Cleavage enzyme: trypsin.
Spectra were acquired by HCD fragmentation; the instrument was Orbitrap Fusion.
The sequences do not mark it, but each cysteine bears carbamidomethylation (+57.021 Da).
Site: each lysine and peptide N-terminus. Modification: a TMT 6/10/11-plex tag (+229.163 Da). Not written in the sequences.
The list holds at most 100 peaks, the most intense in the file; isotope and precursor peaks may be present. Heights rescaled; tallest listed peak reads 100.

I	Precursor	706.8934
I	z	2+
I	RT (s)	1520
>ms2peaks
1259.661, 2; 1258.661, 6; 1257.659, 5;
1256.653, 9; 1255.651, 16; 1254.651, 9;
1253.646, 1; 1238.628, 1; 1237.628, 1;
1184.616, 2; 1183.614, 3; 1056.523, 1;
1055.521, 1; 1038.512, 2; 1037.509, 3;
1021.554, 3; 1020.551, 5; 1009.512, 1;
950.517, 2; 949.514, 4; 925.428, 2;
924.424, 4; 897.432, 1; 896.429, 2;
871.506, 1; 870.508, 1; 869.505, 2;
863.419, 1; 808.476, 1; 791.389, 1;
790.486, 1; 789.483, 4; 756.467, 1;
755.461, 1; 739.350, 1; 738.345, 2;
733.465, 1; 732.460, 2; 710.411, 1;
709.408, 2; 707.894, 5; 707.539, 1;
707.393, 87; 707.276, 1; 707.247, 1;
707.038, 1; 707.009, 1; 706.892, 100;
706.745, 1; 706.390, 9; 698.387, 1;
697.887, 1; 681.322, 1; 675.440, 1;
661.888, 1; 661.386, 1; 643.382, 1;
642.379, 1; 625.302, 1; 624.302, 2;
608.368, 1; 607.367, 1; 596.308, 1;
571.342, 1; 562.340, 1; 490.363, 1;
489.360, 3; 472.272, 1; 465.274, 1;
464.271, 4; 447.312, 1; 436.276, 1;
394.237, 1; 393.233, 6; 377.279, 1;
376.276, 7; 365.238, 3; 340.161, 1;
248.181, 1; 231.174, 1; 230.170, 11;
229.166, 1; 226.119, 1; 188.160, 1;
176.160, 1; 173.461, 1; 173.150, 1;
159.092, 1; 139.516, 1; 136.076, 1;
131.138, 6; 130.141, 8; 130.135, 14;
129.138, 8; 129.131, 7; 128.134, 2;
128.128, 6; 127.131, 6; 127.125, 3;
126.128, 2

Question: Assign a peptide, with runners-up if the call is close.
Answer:
  YACGGWLK (0.98)

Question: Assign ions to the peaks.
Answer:
126.128,tag reporter
127.125,tag reporter
127.131,tag reporter
128.128,tag reporter
128.134,tag reporter
129.131,tag reporter
129.138,tag reporter
130.135,tag reporter
130.141,tag reporter
131.138,tag reporter
136.076,Imm-Y
159.092,Imm-W
230.170,intact tag
231.174,intact tag iso1
365.238,a1
376.276,y1
377.279,y1 iso1
393.233,b1
394.237,b1 iso1
436.276,a2
464.271,b2
465.274,b2 iso1
489.360,y2
490.363,y2 iso1
596.308,a3
624.302,b3
625.302,b3 iso1
675.440,y3
681.322,b4
697.887,p-H2O²⁺
698.387,p-H2O²⁺ iso1
706.892,p²⁺
732.460,y4
733.465,y4 iso1
738.345,b5
739.350,b5 iso1
789.483,y5
790.486,y5 iso1
896.429,a6
897.432,a6 iso1
924.424,b6
925.428,b6 iso1
949.514,y6
950.517,y6 iso1
1009.512,a7
1020.551,y7
1021.554,y7 iso1
1037.509,b7
1038.512,b7 iso1
Looks chimeric with: NQVALNPQNTVFDAK, 3+, precursor 706.40. Ions: y2 447.312, b2 472.272, y3 562.340, b3 571.342, b4 642.379, y4 709.408, b5 755.461, y5 808.476, b6 869.505